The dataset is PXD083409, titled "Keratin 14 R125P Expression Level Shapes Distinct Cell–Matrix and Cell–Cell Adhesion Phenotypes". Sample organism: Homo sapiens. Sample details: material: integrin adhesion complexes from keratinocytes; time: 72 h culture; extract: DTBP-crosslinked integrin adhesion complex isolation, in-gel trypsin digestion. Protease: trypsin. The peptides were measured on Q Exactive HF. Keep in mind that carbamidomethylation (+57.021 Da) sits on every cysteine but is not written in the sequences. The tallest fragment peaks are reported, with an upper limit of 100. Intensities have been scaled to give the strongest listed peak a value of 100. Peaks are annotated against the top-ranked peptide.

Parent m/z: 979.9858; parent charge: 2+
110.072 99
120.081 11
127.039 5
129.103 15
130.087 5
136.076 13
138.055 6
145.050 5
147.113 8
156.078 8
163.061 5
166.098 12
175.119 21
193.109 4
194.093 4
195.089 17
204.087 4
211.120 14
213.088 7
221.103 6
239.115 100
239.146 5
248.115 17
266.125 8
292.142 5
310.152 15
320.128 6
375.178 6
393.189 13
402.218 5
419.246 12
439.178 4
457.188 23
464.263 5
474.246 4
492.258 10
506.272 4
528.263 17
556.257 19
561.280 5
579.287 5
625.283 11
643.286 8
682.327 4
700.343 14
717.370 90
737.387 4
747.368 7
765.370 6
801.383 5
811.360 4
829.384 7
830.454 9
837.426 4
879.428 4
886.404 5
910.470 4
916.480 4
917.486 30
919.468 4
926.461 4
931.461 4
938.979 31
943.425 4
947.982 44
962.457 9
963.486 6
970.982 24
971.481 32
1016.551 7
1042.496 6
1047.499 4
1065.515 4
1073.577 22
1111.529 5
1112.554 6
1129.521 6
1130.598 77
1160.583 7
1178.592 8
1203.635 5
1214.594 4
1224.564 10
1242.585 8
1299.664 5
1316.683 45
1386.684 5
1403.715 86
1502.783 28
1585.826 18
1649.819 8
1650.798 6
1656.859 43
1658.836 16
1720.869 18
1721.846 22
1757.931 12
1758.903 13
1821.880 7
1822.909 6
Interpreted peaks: 110.07 [H immonium], 120.08 [F immonium], 175.12 [y1], 211.12 [a2], 221.10 [b2-H2O], 239.12 [b2], 292.14 [b3-H2O], 310.15 [b3], 320.13 [internal-TAM(+15.99)], 393.19 [b4-CH4SO], 402.22 [y3-NH3], 419.25 [y3], 439.18 [b4-H2O], 457.19 [b4], 492.26 [b5-CH4SO], 506.27 [y4], 528.26 [a5], 556.26 [b5], 579.29 [b6-CH4SO], 625.28 [b6-H2O], 643.29 [b6], 700.34 [y6-NH3], 717.37 [y6], 765.37 [b7-CH4SO], 811.36 [b7-H2O], 830.45 [y7], 886.40 [b8], 917.49 [y8], 943.43 [b9], 947.98 [precursor-CH4SO^2+], 970.98 [precursor-H2O^2+], 971.48 [precursor-NH3^2+], 1016.55 [y9], 1042.50 [b10], 1065.52 [b11-CH4SO], 1073.58 [y10], 1129.52 [b11], 1130.60 [y11], 1178.59 [b12-CH4SO], 1242.59 [b12], 1299.66 [y12-NH3], 1316.68 [y12], 1386.68 [y13-NH3], 1403.72 [y13], 1502.78 [y14], 1585.83 [y15-CH4SO], 1649.82 [y15], 1656.86 [y16-CH4SO], 1720.87 [y16], 1821.88 [y17]
Peptide candidates:
1. HTAM(+15.99)VSWGGVSIPNSPFR	very strong
PTMs: oxidation on M4 | Calculated mass: 1957.9469 Da | Intensity explained: 74% | Organism: Homo sapiens | Observed mass: 1957.957 Da